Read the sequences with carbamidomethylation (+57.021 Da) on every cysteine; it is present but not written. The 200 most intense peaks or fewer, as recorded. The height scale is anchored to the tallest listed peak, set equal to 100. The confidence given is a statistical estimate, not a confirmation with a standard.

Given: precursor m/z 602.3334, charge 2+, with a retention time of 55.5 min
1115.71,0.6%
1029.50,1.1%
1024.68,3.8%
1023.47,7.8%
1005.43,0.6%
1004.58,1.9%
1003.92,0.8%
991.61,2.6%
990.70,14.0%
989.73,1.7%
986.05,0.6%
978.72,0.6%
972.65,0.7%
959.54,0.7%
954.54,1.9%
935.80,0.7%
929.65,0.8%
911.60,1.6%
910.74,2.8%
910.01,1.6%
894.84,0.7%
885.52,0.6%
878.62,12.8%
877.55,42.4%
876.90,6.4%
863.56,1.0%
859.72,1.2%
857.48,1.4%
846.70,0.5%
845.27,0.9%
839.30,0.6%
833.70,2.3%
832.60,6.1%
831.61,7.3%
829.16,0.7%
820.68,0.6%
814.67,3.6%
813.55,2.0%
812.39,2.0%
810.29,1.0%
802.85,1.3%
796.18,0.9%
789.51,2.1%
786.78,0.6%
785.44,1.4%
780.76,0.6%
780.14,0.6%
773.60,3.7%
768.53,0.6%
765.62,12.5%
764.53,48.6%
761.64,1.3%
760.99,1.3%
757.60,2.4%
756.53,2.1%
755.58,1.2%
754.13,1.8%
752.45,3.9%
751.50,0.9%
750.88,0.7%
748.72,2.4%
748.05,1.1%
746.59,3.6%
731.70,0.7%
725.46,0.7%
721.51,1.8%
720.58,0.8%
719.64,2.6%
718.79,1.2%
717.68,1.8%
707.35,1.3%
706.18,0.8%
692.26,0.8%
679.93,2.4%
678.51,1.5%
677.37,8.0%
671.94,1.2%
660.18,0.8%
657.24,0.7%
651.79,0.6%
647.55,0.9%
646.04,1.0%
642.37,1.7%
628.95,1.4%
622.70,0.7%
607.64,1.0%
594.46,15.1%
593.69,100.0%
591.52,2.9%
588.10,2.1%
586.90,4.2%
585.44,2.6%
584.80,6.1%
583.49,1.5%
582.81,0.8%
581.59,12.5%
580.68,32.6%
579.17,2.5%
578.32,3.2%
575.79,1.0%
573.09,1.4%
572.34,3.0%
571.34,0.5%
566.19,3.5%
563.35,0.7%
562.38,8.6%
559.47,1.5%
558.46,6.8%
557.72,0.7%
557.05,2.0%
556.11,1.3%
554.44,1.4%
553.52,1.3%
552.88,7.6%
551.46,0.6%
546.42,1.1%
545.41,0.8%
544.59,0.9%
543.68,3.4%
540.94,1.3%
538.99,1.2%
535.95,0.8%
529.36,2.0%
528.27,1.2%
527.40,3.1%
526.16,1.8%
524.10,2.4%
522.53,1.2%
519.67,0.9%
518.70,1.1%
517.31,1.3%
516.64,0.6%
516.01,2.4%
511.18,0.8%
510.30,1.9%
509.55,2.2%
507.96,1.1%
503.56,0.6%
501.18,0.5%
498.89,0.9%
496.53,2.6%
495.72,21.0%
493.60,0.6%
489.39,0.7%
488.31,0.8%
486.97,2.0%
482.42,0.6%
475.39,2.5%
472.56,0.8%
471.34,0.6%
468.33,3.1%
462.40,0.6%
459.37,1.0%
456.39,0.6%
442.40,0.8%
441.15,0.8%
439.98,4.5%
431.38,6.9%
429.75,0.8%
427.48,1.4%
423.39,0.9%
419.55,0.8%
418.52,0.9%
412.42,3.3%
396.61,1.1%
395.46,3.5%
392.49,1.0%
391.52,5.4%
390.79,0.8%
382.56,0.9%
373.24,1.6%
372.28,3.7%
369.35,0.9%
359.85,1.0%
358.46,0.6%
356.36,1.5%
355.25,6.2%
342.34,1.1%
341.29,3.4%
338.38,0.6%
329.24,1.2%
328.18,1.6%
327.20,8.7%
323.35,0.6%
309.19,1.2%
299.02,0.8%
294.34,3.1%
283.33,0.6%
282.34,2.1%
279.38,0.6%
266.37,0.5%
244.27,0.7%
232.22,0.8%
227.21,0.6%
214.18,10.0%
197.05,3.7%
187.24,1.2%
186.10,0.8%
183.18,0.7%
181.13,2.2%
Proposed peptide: VNILSDMHLR[+6.0201]
Reliability: 0.99
Lower-ranked matches: none
Chemical formula: C45[13C]6H88N16O15S; Monoisotopic mass: 1202.6537 Da; Error: -1.2 ppm; Share of listed intensity explained: 49%; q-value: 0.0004; Protein's organism: Mus musculus; Measured neutral mass: 1202.652 Da
Identified fragments: 181.13 y_1, 294.34 y_2, 431.38 y_3, 562.38 y_4, 677.37 y_5, 764.53 y_6, 877.55 y_7, 990.70 y_8, 495.72 y_8++, 214.18 b_2, 327.20 b_3, 527.40 b_5, 773.60 b_7, 1023.47 b_9, 197.05 b_2-NH3, 756.53 b_7-NH3, 412.42 a_4, 593.69 prec-H2O++, 528.27 b_5 13C, 563.35 y_4 13C, 678.51 y_5 13C, 765.62 y_6 13C, 878.62 y_7 13C, 991.61 y_8 13C

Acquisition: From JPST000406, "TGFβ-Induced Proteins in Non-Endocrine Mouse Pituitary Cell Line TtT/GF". Taxonomy: Mus musculus. Conditions of this sample: strain: TtT/GF; material: cultured cells; silac mix: vehicle (light) and SB431542 TGFβ receptor I inhibitor (heavy); fraction: fraction 21. Cleavage enzyme: trypsin. Measured on LTQ Orbitrap. Fragment tolerance: 0.5 m/z.